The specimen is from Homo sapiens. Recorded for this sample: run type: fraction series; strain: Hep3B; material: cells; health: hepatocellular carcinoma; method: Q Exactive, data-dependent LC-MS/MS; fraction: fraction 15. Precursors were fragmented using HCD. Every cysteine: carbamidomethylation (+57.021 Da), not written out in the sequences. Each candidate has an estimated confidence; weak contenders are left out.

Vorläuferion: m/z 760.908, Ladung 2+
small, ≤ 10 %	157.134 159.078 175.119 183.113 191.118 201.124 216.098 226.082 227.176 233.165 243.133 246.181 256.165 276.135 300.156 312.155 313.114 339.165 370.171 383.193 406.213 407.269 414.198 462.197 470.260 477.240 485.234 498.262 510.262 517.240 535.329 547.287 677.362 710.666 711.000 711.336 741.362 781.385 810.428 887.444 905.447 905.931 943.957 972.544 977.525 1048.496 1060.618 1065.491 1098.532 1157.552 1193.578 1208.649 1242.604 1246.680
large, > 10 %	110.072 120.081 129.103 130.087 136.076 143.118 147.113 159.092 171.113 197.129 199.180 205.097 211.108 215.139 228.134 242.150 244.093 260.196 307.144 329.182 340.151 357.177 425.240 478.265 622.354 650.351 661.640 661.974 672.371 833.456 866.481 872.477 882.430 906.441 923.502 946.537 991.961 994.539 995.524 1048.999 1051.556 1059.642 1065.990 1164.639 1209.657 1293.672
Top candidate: INEIGAGPFSQFIK
Confidence: high, 99%
PTMs: none | Molecular formula: C71H109N17O20 | Protein match: Fibronectin type III domain-containing protein 3B (FNDC3B, Q53EP0) | Protein positions: 938-951 | Organism: Homo sapiens | Neutral mass: 1519.801 Da | Order taken from the database: I1-N2, P8-F9
Interpreted peaks: {"y1": 147.113, "y2": 260.196, "y3": 407.269, "y4": 535.329, "y5": 622.354, "y7": 866.481, "y8": 923.502, "y9": 994.539, "y10": 1051.556, "y11": 1164.639, "y12": 1293.672, "b2": 228.134, "b3": 357.177, "b4": 470.260, "y1-18": 129.103, "y1-17": 130.087, "b2-17": 211.108, "b3-18": 339.165, "b3-17": 340.151, "b5-17": 510.262, "b9-17": 882.430, "a3": 329.182, "IG-28 internal": 143.118, "IG internal": 171.113, "EI-28 internal": 215.139, "SQ internal": 216.098, "NE-18 internal": 226.082, "IGA internal": 242.150, "EI internal": 243.133, "NE internal": 244.093, "QF internal": 276.135, "EIG internal": 300.156, "NEIG internal": 414.198, "F immonium": 120.081}